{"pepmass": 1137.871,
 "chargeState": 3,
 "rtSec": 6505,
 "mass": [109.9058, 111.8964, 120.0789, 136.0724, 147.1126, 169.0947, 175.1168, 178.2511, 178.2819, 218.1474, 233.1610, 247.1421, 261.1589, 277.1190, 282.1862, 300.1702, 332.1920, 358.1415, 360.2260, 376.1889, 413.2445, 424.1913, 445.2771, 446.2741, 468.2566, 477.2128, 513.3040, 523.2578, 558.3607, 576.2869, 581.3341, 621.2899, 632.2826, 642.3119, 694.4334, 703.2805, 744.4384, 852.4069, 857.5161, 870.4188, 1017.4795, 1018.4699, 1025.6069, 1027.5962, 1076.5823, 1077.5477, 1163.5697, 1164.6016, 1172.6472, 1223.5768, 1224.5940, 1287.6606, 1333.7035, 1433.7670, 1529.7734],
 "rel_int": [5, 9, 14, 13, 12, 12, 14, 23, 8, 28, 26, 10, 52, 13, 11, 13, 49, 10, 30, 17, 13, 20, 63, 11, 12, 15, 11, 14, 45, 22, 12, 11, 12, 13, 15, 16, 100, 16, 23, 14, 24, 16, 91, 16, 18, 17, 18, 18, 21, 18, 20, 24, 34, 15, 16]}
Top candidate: IFVFEFSM[Oxidation]PSDTSGSAYNQDM[Oxidation]PAIWLLNAK
Probability correct: 0.90
Alternatives: none close
PTMs: oxidation on M8 and oxidation on M21
Elemental formula: C155H227N35O48S2
Calculated monoisotopic mass: 3410.5839 Da
Explained intensity: 58%
Observed mass: 3410.591 Da
Stretches of unproven order: I1-F2, F4-M8, P9-Y17, N18-Q19, P22-A23
What each peak is: 147.1126: y1 +K, 218.1474: y2 +A, 332.1920: y3 +N, 445.2771: y4 +L, 558.3607: y5 +L, 744.4384: y6 +W, 857.5161: y7 +I, 1025.6069: y9 +PA, 513.3040: y9^2, 1172.6472: y10 +M[Oxidation], 1287.6606: y11 +D, 1529.7734: y13 +NQ, 261.1589: b2 +IF, 360.2260: b3 +V, 1017.4795: b8, 233.1610: a2, 169.0947: internal PA, 247.1421: internal FV, 277.1190: internal FE, 300.1702: internal IW, 468.2566: internal PAIW, 120.0789: imm(F)

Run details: Conditions of this sample: organism: Saccharomyces cerevisiae. The proteins had been digested by trypsin. Fragmented using HCD.